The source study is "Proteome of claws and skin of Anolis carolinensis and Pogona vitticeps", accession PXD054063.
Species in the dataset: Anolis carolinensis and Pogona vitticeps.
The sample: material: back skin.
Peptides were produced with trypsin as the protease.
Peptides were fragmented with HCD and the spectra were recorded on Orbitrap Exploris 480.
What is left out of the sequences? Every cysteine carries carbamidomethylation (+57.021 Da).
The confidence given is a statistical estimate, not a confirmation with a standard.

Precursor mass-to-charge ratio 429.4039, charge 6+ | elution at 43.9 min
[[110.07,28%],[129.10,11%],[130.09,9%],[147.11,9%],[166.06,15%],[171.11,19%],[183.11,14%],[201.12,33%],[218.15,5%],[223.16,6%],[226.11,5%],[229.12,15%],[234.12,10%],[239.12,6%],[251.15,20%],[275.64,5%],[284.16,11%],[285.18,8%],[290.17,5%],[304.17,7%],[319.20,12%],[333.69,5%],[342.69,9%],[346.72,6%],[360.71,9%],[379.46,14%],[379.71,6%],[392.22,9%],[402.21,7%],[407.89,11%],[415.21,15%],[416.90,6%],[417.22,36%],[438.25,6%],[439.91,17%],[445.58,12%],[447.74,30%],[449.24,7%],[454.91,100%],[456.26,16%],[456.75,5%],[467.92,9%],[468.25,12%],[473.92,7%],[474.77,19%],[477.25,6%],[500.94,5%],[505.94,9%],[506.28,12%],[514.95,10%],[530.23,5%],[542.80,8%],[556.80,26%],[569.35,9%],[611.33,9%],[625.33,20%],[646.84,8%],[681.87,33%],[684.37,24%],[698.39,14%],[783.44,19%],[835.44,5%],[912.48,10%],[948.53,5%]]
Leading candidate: IHAREILDSRGNPTVEVDLHTAK
Assignment confidence: confident
Molecular formula: C110H183N35O36
Calculated monoisotopic mass: 2570.3565 Da
Intensity explained: 62%
Precursor neutral mass: 2570.380 Da
Order not fixed by the main ion series: I1-H2, A3-E5, L7-D8, S9-G11
Peak assignments:
mz,ion
147.11,y(1)
218.15,y(2)
319.20,y(3)
456.26,y(4)
569.35,y(5)
285.18,y(5)^2
684.37,y(6)
342.69,y(6)^2
783.44,y(7)
392.22,y(7)^2
912.48,y(8)
456.75,y(8)^2
506.28,y(9)^2
556.80,y(10)^2
251.15,b(2)
304.17,b(5)^2
360.71,b(6)^2
948.53,b(8)
474.77,b(8)^2
416.90,b(11)^3
681.87,b(12)^2
454.91,b(12)^3
129.10,y(1)-H2O
130.09,y(1)-NH3
201.12,y(2)-NH3
438.25,y(4)-H2O
333.69,y(6)-H2O^2
447.74,y(8)-H2O^2
223.16,a(2)
229.12,int. LD
239.12,int. HT
415.21,int. SRGN
110.07,immonium H